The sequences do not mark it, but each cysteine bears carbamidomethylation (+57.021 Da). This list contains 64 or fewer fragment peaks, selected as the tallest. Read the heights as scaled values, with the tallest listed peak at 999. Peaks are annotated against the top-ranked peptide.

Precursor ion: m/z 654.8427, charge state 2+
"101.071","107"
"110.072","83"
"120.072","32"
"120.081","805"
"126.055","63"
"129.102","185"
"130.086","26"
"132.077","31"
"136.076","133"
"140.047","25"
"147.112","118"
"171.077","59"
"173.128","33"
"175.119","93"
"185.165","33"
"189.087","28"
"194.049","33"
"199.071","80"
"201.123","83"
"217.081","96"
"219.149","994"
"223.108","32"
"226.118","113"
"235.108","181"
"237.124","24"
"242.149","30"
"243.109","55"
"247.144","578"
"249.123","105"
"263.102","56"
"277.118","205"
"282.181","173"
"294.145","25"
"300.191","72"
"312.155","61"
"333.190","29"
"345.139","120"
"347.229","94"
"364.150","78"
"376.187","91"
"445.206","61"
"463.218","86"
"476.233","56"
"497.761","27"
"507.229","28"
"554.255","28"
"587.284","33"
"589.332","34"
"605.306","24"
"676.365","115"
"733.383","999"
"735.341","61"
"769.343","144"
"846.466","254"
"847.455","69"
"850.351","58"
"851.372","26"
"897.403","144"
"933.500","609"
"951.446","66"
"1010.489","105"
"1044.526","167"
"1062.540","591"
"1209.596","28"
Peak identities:
147.11 y1 +K
347.23 y3 +SI
589.33 y5 +NQ
676.37 y6 +S
733.38 y7 +G
846.47 y8 +L
933.50 y9 +S
1062.54 y10 +E
605.31 y11++ +F
247.14 b2 +VF
376.19 b3 +E
463.22 b4 +S
129.10 y1-H2O
130.09 y1-NH3
1044.53 y10-H2O
445.21 b4-H2O
219.15 a2
173.13 internal SL-CO
189.09 internal ES-CO
199.07 internal ES-H2O
201.12 internal SL
217.08 internal ES
243.11 internal NQ
249.12 internal FE-CO
277.12 internal FE
364.15 internal FES
101.07 immonium Q
120.08 immonium F
Ranking:
#1 VFESLGSNQSIK (99%)
Elemental formula: C57H93N15O20
Monoisotopic mass: 1307.6721 Da
Precursor error: -1.0 ppm
Explained intensity: 74%
Bond coverage: 9 of 11
From protein: Uncharacterized protein (NEMVEDRAFT_v1g81393, A7RHG4)
Species: Nematostella vectensis
Stretches of unproven order: N8-Q9, S10-I11

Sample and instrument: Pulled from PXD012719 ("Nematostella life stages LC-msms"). The sample was sourced from Nematostella vectensis. The digestion used trypsin. The mass spectrometer used for acquisition was Q Exactive. The peak lists were processed by MaxQuant, which moves fragments of known charge to their 1+ m/z.